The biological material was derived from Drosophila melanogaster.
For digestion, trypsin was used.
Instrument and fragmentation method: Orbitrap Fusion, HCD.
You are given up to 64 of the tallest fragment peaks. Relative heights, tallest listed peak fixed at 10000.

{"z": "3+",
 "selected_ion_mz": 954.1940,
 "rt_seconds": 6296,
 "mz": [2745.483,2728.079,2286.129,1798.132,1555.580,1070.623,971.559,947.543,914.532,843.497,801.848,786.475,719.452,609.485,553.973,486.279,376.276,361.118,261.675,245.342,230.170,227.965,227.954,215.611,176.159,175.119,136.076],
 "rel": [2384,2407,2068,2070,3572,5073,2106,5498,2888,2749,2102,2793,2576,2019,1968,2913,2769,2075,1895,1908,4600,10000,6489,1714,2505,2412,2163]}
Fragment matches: y1 +K[TMT6plex] = 376.276; y4 +ETI = 719.452; y6 +PM = 947.543; b5 = 786.475; b6 +G = 843.497; b7 +A = 914.532; b8 +G = 971.559; b9 +V = 1070.623; int. C[Carbamidomethyl]EA = 361.118; cleaved tag = 230.170
Plausible peptides:
1. [TMT6plex]-LLC[Carbamidomethyl]GLGAGVC[Carbamidomethyl]EAIVAVTPMETIK[TMT6plex], 90%
Modifications: a TMT 6/10/11-plex tag on the N-terminus, carbamidomethylation on C3, carbamidomethylation on C10 and a TMT 6/10/11-plex tag on K23; Molecular formula: C120[13C]8H220N28[15N]2O36S3; Theoretical neutral mass: 2859.5678 Da; Precursor error: -2.7 ppm; Share of listed intensity explained: 40%; Bonds covered: 8 of 22; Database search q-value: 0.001; Protein: Citrate transport protein (sea, Q7KSQ0); Organism: Drosophila melanogaster; Observed mass: 2859.560 Da